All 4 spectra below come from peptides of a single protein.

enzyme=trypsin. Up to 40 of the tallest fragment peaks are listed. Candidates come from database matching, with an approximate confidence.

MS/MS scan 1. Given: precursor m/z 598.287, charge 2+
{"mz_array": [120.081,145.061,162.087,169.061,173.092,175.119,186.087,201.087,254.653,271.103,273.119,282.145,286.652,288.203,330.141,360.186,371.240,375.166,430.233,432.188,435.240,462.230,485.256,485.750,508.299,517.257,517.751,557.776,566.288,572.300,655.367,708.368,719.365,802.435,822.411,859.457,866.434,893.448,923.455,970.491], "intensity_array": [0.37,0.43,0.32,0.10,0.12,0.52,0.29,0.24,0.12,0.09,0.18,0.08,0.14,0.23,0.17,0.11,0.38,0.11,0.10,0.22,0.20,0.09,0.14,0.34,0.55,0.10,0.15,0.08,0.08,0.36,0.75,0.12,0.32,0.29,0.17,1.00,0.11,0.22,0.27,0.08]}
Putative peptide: SGQGFFHM(+15.99)IR
Conf.: 0.99
Assigned peaks: 175.119: y1+, 288.203: y2+, 435.240: y3+, 572.300: y4+, 719.365: y5+, 360.186: y5++, 866.434: y6+, 923.455: y7+, 462.230: y7++, 145.061: b2+, 273.119: b3+, 330.141: b4+, 371.240: y3-CH4SO+, 508.299: y4-CH4SO+, 655.367: y5-CH4SO+, 802.435: y6-CH4SO+, 859.457: y7-CH4SO+, 430.233: y7-CH4SO++, 517.751: y8-NH3++, 566.288: prec-CH4SO++, 120.081: imm(F)

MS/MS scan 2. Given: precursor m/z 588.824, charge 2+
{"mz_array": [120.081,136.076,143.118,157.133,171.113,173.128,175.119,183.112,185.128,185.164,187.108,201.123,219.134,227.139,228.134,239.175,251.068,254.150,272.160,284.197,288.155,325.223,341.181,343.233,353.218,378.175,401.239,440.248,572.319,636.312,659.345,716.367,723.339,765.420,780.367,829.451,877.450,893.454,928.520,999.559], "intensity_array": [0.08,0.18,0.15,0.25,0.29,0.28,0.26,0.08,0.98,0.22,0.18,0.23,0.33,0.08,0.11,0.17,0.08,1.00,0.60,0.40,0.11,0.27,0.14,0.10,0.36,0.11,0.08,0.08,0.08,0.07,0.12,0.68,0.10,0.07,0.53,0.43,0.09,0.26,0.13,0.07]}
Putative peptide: IAVLGSGIM(+15.99)GSR
Conf.: 0.99
Assigned peaks: 175.119: y1+, 636.312: y6+, 723.339: y7+, 780.367: y8+, 893.454: y9+, 185.128: b2+, 284.197: b3+, 572.319: y6-CH4SO+, 659.345: y7-CH4SO+, 716.367: y8-CH4SO+, 829.451: y9-CH4SO+, 928.520: y10-CH4SO+, 999.559: y11-CH4SO+, 157.133: a2+

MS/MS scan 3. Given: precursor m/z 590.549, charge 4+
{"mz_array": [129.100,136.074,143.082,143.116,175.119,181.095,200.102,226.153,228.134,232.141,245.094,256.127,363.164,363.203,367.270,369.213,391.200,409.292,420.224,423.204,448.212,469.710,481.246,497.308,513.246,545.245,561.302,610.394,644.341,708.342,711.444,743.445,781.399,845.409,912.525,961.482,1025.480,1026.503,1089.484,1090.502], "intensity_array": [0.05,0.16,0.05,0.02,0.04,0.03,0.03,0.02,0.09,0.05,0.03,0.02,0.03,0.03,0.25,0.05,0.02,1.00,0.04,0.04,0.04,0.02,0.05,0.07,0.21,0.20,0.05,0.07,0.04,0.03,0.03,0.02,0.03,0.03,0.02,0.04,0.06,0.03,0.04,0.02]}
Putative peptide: KPGTLITSNTSGIPM(+15.99)HM(+15.99)LSEGR
Conf.: 0.99
Assigned peaks: 175.119: y1+, 232.141: y2+, 181.095: y3++, 448.212: y4+, 561.302: y5+, 708.342: y6+, 845.409: y7+, 423.204: y7++, 1089.484: y9+, 545.245: y9++, 226.153: b2+, 497.308: b5+, 610.394: b6+, 711.444: b7+, 912.525: b9+, 644.341: y6-CH4SO+, 781.399: y7-CH4SO+, 391.200: y7-CH4SO++, 1025.480: y9-CH4SO+, 513.246: y9-CH4SO++, 256.127: internal PGT, 369.213: internal PGTL

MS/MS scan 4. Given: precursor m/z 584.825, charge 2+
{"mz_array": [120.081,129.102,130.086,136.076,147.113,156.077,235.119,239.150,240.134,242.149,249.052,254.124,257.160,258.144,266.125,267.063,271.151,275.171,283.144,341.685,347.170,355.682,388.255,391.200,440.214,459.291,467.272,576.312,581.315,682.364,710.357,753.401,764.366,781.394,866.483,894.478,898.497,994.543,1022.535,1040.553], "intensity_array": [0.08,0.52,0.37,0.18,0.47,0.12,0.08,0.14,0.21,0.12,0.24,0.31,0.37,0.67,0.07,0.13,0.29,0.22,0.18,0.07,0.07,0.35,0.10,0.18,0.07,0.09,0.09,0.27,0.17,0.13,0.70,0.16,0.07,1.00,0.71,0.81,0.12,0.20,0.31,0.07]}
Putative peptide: NRPVNEALQK
Conf.: 0.99
Assigned peaks: 147.113: y1+, 275.171: y2+, 388.255: y3+, 459.291: y4+, 898.497: y8+, 271.151: b2+, 467.272: b4+, 581.315: b5+, 710.357: b6+, 355.682: b6++, 781.394: b7+, 391.200: b7++, 894.478: b8+, 1022.535: b9+, 129.102: y1-H2O+, 130.086: y1-NH3+, 257.160: y2-H2O+, 258.144: y2-NH3+, 254.124: b2-NH3+, 347.170: b6-NH3++, 764.366: b7-NH3+, 682.364: a6+, 753.401: a7+, 866.483: a8+, 994.543: a9+, 576.312: prec-NH3++, 242.149: internal LQ, 440.214: internal PVNE

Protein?
3-hydroxyacyl-CoA dehydrogenase (GCM10007049_11080, A0A918PRJ7, Echinicola pacifica).

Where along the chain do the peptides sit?
IAVLGSGIMGSR (8-19), NRPVNEALQK (59-68), KPGTLITSNTSGIPMHMLSEGR (127-148), SGQGFFHMIR (301-310).

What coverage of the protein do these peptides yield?
They cover 7% of the protein, 54 of its 801 residues.